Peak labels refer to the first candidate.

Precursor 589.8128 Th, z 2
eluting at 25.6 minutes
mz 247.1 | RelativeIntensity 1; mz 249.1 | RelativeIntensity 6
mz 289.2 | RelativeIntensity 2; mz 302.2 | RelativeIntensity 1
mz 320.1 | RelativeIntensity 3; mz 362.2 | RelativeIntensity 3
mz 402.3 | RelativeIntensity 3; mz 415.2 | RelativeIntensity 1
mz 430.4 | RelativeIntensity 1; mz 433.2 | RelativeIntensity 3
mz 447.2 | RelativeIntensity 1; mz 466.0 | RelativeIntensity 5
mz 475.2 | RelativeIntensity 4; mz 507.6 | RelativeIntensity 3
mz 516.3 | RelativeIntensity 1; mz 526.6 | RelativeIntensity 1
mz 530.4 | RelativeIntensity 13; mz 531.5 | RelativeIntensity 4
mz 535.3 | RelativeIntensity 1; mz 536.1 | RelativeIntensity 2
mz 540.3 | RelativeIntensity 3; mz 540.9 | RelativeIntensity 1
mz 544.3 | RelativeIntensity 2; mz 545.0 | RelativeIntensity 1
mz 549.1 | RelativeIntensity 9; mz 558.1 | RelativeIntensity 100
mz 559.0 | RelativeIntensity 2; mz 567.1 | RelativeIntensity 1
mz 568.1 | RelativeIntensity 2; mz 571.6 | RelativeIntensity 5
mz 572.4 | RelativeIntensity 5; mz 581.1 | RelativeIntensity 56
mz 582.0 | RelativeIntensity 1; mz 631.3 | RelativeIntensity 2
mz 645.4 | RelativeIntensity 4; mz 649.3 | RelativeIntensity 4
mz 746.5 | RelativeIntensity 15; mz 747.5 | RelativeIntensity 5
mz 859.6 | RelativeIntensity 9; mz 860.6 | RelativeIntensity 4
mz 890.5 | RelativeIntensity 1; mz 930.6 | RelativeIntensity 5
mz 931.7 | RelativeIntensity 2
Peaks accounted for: {"289.2": "y2", "402.3": "y3", "530.4": "y4", "645.4": "y5", "746.5": "y6", "859.6": "y7", "930.6": "y8", "466.0": "y8++", "249.1": "b2", "320.1": "b3", "433.2": "b4", "649.3": "b6", "890.5": "b8", "581.1": "p-H2O++", "531.5": "y4 iso1", "747.5": "y6 iso1", "860.6": "y7 iso1", "931.7": "y8 iso1"}
Best match: M[+15.9949]TAITDKLNR, probability 99%
Calculated mass: 1177.6125 Da
Mass error: -1.2 ppm
Intensity explained: 48%
Cleavages seen: 7 of 9
Residues whose order the peaks leave open: M1-T2, N9-R10

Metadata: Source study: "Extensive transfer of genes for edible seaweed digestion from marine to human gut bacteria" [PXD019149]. Organism: Bacteroides thetaiotaomicron. Experimental condition: strain: 3731. Enzyme used for proteolysis: trypsin. MS instrument: LTQ Orbitrap Classic | fragmentation: CID. The fragment scans are low resolution (about ±0.5 m/z).